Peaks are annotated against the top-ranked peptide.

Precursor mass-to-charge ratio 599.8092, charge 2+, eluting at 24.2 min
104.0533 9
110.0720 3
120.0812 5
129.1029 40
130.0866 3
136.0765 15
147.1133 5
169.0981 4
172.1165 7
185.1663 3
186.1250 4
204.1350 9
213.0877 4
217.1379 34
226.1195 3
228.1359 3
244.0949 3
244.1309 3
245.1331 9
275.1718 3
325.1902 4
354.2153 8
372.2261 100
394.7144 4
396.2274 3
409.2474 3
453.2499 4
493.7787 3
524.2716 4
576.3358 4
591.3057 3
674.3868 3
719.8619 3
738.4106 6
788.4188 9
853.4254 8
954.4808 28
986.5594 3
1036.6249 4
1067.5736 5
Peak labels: 104.0533 = immonium M, 129.1029 = y(1)-H2O, 130.0866 = y(1)-NH3, 136.0765 = immonium Y, 147.1133 = y(1), 217.1379 = a(2), 245.1331 = b(2), 409.2474 = y(3), 524.2716 = y(4), 738.4106 = y(6), 853.4254 = y(7), 954.4808 = y(8), 1067.5736 = y(9)
Best match: MLTDTIDYVK
Estimated probability: 99%
Other candidates: none found
PTMs: none
Theoretical neutral mass: 1197.5951 Da
Precursor mass error: +7.3 ppm
Bond coverage: 7 of 9
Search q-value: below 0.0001
Source protein: Acyl-CoA dehydrogenase/oxidase C-terminal (DEACI_1946, A0A8S0WFR7)
Residues the ladder does not order: T5-I6, Y8-V9

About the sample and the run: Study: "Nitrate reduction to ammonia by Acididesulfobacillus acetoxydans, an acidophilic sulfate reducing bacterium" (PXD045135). This one is from Acididesulfobacillus acetoxydans. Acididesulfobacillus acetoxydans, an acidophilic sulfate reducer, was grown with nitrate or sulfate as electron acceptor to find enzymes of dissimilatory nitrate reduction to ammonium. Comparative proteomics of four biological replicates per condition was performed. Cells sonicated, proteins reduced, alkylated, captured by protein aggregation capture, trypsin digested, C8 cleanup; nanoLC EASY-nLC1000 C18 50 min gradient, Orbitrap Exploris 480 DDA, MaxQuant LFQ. Experimental condition: strain: DSM 29876; material: cells; medium: anoxic basal medium with glycerol and yeast extract; time: mid-exponential phase; treatment: nitrate as electron acceptor (20 mM nitrate). Digestion was done with trypsin. Fragmentation by HCD; spectra measured on Orbitrap Exploris 480.